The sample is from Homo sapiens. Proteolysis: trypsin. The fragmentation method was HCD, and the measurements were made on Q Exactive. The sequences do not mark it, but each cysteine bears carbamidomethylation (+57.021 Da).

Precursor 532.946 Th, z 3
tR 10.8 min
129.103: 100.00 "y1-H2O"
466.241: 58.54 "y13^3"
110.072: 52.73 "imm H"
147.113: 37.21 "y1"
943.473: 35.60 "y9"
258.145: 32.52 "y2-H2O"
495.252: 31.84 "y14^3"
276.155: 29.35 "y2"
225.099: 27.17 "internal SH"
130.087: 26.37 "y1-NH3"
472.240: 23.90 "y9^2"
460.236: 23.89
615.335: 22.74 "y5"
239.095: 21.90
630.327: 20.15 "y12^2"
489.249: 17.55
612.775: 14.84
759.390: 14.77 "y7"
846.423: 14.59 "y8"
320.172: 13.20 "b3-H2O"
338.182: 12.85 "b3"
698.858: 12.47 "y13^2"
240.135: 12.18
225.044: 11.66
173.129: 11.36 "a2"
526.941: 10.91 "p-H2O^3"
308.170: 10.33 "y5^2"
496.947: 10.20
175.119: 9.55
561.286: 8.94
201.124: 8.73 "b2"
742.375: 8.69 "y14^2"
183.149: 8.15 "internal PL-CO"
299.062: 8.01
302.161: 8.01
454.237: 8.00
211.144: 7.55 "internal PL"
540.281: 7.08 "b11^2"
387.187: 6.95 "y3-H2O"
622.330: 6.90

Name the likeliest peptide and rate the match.
  LSHSTKPSGSPLEEK (prob. 99%)